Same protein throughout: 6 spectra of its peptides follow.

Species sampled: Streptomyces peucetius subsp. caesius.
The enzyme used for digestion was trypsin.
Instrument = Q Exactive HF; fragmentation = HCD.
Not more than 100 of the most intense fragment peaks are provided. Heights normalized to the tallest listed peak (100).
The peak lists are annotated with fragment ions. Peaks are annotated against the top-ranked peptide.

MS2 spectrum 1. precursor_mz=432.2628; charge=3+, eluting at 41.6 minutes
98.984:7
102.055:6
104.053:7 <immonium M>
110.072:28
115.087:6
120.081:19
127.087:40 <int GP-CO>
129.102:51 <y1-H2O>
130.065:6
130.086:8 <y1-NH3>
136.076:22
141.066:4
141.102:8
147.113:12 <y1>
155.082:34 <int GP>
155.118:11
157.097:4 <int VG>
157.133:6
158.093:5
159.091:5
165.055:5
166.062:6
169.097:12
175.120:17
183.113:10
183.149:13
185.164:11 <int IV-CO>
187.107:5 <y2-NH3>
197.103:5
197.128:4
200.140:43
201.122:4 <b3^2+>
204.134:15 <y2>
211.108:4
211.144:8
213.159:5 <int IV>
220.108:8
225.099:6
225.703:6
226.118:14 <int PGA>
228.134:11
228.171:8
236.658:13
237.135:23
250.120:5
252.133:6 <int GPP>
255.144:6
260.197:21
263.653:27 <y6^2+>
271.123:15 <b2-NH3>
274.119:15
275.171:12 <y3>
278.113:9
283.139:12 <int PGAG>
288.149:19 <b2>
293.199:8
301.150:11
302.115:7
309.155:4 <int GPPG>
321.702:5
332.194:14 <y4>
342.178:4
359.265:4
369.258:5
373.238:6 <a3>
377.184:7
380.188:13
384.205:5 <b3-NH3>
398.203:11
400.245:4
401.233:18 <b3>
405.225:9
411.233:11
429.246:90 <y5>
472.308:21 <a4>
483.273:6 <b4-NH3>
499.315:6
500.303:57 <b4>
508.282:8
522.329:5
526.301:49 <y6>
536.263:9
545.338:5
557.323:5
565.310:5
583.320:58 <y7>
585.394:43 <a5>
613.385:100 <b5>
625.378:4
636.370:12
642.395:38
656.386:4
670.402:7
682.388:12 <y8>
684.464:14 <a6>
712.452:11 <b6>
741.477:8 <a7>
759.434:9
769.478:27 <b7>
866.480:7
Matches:
1) MRIVLVGPPGAGK, probability 99%

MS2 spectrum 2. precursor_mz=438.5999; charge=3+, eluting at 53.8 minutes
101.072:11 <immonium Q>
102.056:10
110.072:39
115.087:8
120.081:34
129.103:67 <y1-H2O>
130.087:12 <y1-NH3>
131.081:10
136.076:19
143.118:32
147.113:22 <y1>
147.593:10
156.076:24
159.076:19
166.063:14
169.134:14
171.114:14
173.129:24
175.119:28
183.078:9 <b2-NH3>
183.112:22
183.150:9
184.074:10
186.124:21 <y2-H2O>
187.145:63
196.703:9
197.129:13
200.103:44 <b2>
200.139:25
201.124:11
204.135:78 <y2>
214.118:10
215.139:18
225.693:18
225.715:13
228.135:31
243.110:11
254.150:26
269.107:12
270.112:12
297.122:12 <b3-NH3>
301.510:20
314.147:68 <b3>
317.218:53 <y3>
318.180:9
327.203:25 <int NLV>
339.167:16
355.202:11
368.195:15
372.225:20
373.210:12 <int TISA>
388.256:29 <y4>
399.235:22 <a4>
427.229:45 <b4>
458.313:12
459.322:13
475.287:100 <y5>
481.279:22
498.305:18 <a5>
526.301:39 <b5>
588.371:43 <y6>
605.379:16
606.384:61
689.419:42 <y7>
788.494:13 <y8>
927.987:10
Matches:
1) AQNLVVTISALGK, probability 99%

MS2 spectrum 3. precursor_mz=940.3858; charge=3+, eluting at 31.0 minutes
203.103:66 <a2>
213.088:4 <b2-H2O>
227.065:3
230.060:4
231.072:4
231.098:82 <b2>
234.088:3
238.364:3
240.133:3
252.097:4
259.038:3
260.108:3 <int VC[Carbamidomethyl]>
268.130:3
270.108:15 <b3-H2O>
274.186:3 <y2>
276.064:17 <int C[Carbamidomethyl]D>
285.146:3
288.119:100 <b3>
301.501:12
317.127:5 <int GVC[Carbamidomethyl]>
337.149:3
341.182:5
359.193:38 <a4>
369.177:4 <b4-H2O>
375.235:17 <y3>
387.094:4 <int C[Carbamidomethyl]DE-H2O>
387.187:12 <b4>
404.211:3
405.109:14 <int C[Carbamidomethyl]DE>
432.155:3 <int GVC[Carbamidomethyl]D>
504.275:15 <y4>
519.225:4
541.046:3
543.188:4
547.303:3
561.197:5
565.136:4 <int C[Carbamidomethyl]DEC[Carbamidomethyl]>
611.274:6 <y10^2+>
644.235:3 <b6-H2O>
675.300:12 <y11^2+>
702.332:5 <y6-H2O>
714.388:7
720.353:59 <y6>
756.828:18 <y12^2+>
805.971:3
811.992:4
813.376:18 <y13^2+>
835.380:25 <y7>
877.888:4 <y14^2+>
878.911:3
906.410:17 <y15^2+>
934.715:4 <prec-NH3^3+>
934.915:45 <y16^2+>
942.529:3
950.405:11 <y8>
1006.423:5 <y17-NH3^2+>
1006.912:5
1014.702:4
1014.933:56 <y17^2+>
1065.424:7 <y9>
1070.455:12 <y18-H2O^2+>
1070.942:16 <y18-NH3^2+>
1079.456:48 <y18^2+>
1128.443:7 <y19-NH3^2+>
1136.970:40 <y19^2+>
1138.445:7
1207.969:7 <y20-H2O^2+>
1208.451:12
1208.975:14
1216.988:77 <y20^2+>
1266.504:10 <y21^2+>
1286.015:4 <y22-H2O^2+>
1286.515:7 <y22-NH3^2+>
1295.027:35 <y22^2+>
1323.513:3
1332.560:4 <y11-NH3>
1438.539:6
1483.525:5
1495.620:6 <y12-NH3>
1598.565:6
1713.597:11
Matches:
1) TEGVC[Carbamidomethyl]DEC[Carbamidomethyl]GGELYQRDDDSEETVR, probability 99%

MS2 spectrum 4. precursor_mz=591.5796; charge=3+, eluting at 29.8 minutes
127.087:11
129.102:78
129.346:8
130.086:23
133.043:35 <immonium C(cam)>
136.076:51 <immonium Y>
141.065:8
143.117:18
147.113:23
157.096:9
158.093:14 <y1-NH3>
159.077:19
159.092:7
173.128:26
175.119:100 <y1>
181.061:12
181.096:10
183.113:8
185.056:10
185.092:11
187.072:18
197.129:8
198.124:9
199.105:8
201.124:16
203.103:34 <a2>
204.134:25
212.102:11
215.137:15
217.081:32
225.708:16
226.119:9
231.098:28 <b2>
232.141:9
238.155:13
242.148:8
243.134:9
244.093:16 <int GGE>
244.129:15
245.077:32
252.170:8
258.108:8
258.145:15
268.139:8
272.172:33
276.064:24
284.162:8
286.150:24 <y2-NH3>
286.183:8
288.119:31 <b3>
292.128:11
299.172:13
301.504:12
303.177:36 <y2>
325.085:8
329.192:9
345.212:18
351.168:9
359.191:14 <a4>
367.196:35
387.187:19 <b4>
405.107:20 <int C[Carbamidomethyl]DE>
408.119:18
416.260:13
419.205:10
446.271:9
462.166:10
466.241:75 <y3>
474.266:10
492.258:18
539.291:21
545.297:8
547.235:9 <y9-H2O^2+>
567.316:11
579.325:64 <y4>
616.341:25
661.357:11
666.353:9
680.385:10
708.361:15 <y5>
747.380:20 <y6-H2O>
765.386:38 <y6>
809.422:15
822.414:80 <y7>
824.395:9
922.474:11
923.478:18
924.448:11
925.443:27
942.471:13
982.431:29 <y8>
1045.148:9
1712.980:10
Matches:
1) TEGVC[Carbamidomethyl]DEC[Carbamidomethyl]GGELYQR, probability 99%

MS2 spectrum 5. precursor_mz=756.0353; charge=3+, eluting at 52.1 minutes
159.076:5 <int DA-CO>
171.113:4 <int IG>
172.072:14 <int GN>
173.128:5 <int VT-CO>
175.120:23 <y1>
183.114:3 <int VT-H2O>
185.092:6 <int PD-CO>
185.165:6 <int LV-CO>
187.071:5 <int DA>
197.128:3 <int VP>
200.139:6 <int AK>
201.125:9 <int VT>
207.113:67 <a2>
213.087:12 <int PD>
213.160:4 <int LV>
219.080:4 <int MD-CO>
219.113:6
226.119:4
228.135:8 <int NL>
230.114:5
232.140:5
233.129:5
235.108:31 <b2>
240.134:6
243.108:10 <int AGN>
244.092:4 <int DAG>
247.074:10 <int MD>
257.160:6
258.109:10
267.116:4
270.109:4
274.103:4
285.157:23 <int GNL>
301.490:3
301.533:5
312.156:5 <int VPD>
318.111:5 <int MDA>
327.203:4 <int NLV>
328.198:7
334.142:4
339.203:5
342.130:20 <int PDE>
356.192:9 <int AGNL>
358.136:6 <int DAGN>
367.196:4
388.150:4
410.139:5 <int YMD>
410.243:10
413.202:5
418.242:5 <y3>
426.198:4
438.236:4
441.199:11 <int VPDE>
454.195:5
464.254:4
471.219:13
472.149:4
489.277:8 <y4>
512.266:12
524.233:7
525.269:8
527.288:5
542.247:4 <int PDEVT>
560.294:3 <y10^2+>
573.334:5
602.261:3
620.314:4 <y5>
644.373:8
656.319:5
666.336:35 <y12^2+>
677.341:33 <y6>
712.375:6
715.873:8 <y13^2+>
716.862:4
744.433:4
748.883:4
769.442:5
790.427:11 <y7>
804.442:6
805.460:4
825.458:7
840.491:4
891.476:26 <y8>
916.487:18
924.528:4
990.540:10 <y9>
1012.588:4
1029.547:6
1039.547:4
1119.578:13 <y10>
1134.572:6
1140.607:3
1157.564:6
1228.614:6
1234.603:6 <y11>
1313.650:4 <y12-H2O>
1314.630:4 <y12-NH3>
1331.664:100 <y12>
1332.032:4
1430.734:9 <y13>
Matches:
1) AYMDAGNLVPDEVTIGMAKDR, probability 99%

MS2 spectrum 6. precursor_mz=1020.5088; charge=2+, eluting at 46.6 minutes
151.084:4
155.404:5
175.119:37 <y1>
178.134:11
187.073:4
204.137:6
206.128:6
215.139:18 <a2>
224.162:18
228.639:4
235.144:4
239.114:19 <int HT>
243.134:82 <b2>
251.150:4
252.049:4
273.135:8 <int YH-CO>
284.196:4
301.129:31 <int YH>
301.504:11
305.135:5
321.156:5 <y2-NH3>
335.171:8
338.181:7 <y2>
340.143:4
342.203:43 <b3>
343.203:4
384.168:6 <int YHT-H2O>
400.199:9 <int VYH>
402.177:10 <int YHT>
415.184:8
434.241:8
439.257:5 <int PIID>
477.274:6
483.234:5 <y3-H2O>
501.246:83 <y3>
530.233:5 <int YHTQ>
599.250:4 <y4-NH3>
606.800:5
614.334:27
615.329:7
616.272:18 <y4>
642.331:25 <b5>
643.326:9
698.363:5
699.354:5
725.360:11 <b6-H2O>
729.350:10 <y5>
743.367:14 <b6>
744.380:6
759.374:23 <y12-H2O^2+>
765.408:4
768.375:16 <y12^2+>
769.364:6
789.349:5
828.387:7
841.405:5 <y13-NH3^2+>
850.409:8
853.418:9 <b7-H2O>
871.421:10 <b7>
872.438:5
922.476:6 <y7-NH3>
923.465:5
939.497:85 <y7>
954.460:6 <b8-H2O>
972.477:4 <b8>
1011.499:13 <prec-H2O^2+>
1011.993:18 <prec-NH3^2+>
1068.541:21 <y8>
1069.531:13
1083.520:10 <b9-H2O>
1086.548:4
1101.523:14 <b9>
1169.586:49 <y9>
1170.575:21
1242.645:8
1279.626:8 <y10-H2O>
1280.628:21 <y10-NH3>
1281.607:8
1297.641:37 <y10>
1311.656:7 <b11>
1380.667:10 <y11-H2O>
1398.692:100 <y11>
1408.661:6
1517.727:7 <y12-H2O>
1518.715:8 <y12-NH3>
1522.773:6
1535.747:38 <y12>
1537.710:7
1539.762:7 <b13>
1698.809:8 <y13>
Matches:
1) LEVYHTQTEPIIDYYR, probability 99%

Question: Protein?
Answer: Adenylate kinase (adk, A0ABY6IA72).

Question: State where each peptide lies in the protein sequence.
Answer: MRIVLVGPPGAGK (1-13), AYMDAGNLVPDEVTIGMAKDR (51-71), TEGVCDECGGELYQR (147-161), TEGVCDECGGELYQRDDDSEETVR (147-170), LEVYHTQTEPIIDYYR (173-188), AQNLVVTISALGK (189-201).

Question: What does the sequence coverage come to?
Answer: 87 of 221 residues; coverage 39%.